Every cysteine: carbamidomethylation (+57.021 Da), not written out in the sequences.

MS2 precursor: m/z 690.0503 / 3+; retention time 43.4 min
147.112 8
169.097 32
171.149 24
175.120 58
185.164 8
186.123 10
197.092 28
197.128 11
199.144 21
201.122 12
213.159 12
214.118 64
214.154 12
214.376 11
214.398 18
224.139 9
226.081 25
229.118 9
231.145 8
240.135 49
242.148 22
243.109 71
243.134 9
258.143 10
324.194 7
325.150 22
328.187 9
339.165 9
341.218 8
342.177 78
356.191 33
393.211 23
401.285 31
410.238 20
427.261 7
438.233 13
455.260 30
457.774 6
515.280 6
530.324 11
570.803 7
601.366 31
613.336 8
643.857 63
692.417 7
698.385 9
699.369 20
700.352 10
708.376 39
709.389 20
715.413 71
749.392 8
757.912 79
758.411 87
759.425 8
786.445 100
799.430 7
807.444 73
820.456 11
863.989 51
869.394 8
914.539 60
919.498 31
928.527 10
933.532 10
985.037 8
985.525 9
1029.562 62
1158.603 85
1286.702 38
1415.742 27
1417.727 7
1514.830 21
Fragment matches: {"175.120": "y1 +R", "401.285": "y3 +LL", "530.324": "y4 +E", "601.366": "y5 +A", "715.413": "y6 +N", "786.445": "y7 +A", "914.539": "y8 +K", "457.774": "y8++", "1029.562": "y9 +D", "1158.603": "y10 +E", "1286.702": "y11 +K", "643.857": "y11++", "1415.742": "y12 +E", "708.376": "y12++", "757.912": "y13++ +V", "807.444": "y14++ +V", "863.989": "y15++ +L", "985.037": "y17++ +NQ", "214.118": "b2 +VN", "342.177": "b3 +Q", "455.260": "b4 +L", "698.385": "y6-NH3", "570.803": "y10-H2O++", "699.369": "y12-H2O++", "749.392": "y13-NH3++", "919.498": "y16-NH3++", "197.092": "b2-NH3", "325.150": "b3-NH3", "438.233": "b4-NH3", "186.123": "a2", "171.149": "internal VV-CO", "185.164": "internal LV-CO", "199.144": "internal VV", "201.122": "internal VE-CO", "213.159": "internal LV", "214.154": "internal QL-CO", "229.118": "internal VE", "240.135": "internal EK-H2O", "242.148": "internal QL", "243.109": "internal NQ", "243.134": "internal EL", "258.143": "internal EK", "328.187": "internal VVE", "341.218": "internal QLV", "356.191": "internal NQL", "758.411": "y13++ isotope"}
Assignment: VNQLVVEKEDKANAELLR
Certainty: 99%
Other possibilities: none close
Modified residues: none | Error: -1.6 ppm | Intensity explained: 83% | Cleavages seen: 16 of 17 | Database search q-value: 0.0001 | Residues whose order the peaks leave open: none

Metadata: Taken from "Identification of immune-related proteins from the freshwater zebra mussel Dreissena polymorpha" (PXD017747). organism=Dreissena polymorpha. Protease for the digest: trypsin. Mass spectrometer used: Q Exactive HF.